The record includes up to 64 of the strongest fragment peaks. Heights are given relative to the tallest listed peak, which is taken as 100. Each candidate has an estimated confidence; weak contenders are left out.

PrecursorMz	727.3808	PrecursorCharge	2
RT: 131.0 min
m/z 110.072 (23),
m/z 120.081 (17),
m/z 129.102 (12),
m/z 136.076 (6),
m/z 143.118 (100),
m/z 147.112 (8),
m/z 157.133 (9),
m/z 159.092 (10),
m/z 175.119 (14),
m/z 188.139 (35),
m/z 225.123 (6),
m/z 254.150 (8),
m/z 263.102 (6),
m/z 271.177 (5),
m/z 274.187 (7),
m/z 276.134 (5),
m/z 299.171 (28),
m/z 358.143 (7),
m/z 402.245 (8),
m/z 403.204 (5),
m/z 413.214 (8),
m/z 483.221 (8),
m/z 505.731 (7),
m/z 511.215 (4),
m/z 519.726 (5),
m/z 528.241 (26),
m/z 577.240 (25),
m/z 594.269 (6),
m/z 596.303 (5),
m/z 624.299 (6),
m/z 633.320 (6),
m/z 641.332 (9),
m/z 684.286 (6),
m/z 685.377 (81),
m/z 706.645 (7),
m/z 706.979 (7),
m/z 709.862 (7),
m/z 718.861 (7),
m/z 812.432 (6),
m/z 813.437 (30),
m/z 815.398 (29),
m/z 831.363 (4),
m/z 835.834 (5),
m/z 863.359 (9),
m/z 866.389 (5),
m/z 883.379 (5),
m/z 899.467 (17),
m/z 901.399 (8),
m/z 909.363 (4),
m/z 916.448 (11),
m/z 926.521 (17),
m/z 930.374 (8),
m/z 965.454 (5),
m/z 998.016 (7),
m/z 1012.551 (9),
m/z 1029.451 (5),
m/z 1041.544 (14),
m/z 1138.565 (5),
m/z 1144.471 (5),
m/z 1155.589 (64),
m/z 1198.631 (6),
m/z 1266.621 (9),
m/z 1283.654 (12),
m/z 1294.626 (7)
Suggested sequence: [Carbamidomethyl]-LQNDIQPWQVR (prob. 80%); none of these (prob. 20%)
Observed mass: 1452.747 Da
Peak annotations:
ion	m/z
a1	143.118
W immonium	159.092
y1	175.119
a2	271.177
y2	274.187
b2	299.171
y3	402.245
b3	413.214
b4-NH3	511.215
b4	528.241
b5-NH3	624.299
y10-H2O++	633.320
y5	685.377
precursor-NH3++	718.861
y6	813.437
y7	926.521
y8	1041.544
y9-NH3	1138.565
y9	1155.589
y10-NH3	1266.621
y10	1283.654

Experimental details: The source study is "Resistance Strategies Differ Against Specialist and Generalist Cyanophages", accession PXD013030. Recorded for this sample: organism: Synechococcus; treatment: uninfected. Enzymatic digestion was performed using trypsin. Run on Q Exactive, fragmented with HCD.